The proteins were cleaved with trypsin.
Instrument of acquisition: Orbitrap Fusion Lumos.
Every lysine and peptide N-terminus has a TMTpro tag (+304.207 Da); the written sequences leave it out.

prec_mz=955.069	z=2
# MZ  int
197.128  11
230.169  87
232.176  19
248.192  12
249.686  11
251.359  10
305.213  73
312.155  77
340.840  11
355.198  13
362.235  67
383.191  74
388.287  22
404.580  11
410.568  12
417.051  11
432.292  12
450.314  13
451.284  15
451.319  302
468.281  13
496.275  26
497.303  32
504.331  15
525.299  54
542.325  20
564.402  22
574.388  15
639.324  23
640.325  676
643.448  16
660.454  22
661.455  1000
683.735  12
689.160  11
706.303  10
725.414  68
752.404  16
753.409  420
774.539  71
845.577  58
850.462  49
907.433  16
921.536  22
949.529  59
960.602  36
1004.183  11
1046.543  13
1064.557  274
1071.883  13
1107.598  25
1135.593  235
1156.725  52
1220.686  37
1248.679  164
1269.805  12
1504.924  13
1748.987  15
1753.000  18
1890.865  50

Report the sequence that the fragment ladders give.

The neutral mass calculated from the precursor m/z 955.069 and charge 2+ is 1908.123 Da.

For the y series, read from the C-terminus and start from water plus a proton (19.018):
y1 451.319: +432.301 = K(+304.21)
y2 564.402: +113.083 = L/I
y3 661.455: +97.053 = P
y4 774.539: +113.084 = L/I
y5 845.577: +71.038 = A
y6 960.602: +115.025 = D
y8 1156.725: +196.123 = a gap that could be P + V
y9 1269.805: +113.080 = L/I
Last y -> MH+ (whole peptide): 639.33 = a gap, not read here

b series | from N-terminus | start H+ (1.007):
b1 362.235: +361.228 = G with the terminal +304.21
b2 525.299: +163.064 = Y
b3 640.325: +115.026 = D
b4 753.409: +113.084 = L/I
b5 850.462: +97.053 = P
b6 949.529: +99.067 = V
b7 1064.557: +115.028 = D
b8 1135.593: +71.036 = A
b9 1248.679: +113.086 = L/I
Step from the last b ion to MH+ less water: 642.44 = a gap, not read here

Matched peptide: GYDLPVDAIPIK. Calculated mass: 1908.122 Da. The mass differences alone cannot distinguish L from I.

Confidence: confident
Peak identities:
* 451.319 = y1
* 564.402 = y2
* 661.455 = y3
* 774.539 = y4
* 845.577 = y5
* 960.602 = y6
* 1156.725 = y8
* 1269.805 = y9
* 362.235 = b1
* 525.299 = b2
* 640.325 = b3
* 753.409 = b4
* 850.462 = b5
* 949.529 = b6
* 1064.557 = b7
* 1135.593 = b8
* 1248.679 = b9
* 643.448 = y3-H2O
* 1046.543 = b7-H2O
* 497.303 = a2
* 725.414 = a4
* 921.536 = a6
* 1107.598 = a8
* 1220.686 = a9
* 197.128 = internal PV
* 312.155 = internal PVD
* 383.191 = internal PVDA
* 496.275 = internal PVDAI
* 305.213 = intact tag